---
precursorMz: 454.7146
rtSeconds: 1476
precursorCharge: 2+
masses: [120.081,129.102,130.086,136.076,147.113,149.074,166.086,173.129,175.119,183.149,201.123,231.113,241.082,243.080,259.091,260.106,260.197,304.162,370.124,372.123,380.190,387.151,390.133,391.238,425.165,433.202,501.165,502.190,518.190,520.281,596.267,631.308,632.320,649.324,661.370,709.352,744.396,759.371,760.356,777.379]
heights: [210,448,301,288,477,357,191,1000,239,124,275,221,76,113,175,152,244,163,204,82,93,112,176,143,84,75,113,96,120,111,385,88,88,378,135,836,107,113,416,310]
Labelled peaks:
- 129.102: y1-H2O
- 130.086: y1-NH3
- 147.113: y1
- 243.080: b2-NH3
- 260.106: b2
- 260.197: y2
- 372.123: b3-NH3
- 380.190: y6-H2O²⁺
- 387.151: int(QEE)
- 390.133: int(EEM)
- 391.238: y3
- 501.165: b4-NH3
- 518.190: b4
- 520.281: y4
- 631.308: y5-H2O
- 649.324: y5
- 759.371: y6-H2O
- 760.356: y6-NH3
- 777.379: y6
Sequence: MQEEMLK
Estimated confidence: confident
Modified residues: none
Theoretical neutral mass: 907.4143 Da
Explained intensity: 43%
Backbone bonds with an ion: 6 of 6
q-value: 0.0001
Residues whose order the peaks leave open: none

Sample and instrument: Conditions of this sample: organism: Metallosphaera javensis; material: whole cells; treatment: none (host monoculture). The sample was digested using trypsin. For these measurements the instrument was Orbitrap Exploris 480 and fragmentation was done by HCD.